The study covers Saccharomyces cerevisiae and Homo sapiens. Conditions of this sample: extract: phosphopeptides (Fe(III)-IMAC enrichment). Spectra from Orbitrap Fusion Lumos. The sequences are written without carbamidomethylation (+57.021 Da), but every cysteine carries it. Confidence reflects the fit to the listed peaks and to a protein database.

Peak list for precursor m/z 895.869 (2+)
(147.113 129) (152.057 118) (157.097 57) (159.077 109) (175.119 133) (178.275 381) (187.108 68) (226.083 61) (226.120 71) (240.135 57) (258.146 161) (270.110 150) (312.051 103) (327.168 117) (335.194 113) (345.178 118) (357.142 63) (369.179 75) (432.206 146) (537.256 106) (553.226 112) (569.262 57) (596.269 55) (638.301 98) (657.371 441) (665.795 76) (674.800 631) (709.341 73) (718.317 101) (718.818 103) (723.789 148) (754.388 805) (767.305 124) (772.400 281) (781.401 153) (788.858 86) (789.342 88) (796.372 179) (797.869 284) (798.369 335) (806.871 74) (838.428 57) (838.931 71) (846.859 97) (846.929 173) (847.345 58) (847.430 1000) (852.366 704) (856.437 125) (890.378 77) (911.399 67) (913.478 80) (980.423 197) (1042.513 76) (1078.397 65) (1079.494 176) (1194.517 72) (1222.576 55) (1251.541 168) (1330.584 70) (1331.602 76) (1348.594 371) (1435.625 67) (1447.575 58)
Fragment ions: y1 147.113 | y3 335.194 | y5 537.256 | y6 638.301 | y7 709.341 | y8 796.372 | y9 911.399 | y10 1078.397 | y14^2 723.789 | y15^2 767.305 | b2 159.077 | b3 258.146 | b4 345.178 | y4-H2O 432.206 | y10-H3PO4 980.423 | y11-H3PO4 1079.494 | y12-H3PO4 1194.517 | y13-H3PO4 1251.541 | y14-H3PO4 1348.594 | y14-H3PO4^2 674.800 | y15-H3PO4 1435.625 | y15-H3PO4^2 718.317 | b3-H2O 240.135 | b4-H2O 327.168 | b7-H2O 596.269 | PGD internal 270.110 | SPGD internal 357.142 | PGDV internal 369.179 | y15-H3PO4^2 M+1 718.818
Possible sequences:
1. TGVSPGDVS(ph)DSATSDSTK, almost certain
Mods: phosphorylation on S9
Theoretical neutral mass: 1789.7255 Da
Share of listed intensity explained: 38%
Cleavages seen: 11 of 17
Precursor neutral mass: 1789.723 Da
Order taken from the database: T1-G2, P5-V8, S14-D15, S16-T17